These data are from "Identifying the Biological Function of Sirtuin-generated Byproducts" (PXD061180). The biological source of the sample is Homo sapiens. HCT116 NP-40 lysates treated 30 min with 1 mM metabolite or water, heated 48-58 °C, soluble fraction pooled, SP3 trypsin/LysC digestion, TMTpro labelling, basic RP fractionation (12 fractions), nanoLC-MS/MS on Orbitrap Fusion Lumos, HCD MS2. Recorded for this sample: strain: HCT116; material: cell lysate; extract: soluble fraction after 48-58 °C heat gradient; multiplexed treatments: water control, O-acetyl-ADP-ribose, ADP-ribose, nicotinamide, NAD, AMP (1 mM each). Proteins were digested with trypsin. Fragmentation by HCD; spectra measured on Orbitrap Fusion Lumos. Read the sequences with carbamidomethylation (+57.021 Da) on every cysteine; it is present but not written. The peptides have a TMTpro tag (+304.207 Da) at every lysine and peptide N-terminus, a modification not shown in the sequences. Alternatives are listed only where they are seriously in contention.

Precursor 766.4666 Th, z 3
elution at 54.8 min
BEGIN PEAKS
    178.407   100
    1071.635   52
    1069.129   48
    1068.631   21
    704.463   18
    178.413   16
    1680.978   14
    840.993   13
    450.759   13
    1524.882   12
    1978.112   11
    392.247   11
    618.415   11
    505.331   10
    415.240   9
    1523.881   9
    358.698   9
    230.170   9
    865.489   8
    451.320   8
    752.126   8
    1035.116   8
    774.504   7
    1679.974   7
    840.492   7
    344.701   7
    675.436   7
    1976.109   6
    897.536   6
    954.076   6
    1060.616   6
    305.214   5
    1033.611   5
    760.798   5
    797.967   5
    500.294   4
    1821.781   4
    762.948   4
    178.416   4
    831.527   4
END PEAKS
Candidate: SLIGVGYTQTLRPGVK (high)
Modified residues: only the fixed ones
Chemical formula: C92[13C]14H179N23[15N]4O28
Error: +0.7 ppm
Matched intensity: 28%
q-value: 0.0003
Protein match: Non-selective voltage-gated ion channel VDAC2 (VDAC2, P45880)
Observed mass: 2296.378 Da
Specificity: one end was not made by the enzyme
Order not fixed by the main ion series: Y7-R12, P13-V15
Marked peaks: 305.214 = intact tag | 392.247 = b1 | 451.320 = y1 | 505.331 = b2 | 618.415 = b3 | 675.436 = b4 | 704.463 = y4 | 760.798 = p-NH3+++ | 774.504 = b5 | 831.527 = b6 | 840.492 = y13++ | 840.993 = y13++ iso1 | 1523.881 = y11 | 1524.882 = y11 iso1 | 1679.974 = y13 | 1680.978 = y13 iso1